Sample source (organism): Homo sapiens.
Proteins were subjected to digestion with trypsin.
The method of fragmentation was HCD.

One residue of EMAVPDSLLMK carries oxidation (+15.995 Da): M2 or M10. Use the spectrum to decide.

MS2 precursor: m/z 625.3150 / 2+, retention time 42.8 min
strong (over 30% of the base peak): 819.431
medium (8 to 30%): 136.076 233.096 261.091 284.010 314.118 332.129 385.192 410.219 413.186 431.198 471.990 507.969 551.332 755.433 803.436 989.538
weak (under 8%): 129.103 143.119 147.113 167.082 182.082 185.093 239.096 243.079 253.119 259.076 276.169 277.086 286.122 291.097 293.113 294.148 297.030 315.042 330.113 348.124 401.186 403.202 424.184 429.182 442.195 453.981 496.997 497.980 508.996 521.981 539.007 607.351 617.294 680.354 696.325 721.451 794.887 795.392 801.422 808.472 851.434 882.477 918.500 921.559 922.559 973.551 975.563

The site is M10: EMAVPDSLLM[Oxidation]K. Agreement with b3 at 332.129, y7^2+ at 410.219 and y7 at 819.431 is found for M10 but not for M2.

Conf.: 99%
Fragment annotation: y1 (147.113), y2 (294.148), y5 (607.351), y7 (819.431), y7^2+ (410.219), y8 (918.500), y9 (989.538), b2 (261.091), b3 (332.129), b4 (431.198), y1-H2O (129.103), y7-CH4SO (755.433), y7-H2O (801.422), b2-H2O (243.079), b3-H2O (314.118), b4-H2O (413.186), a2 (233.096), a4 (403.202)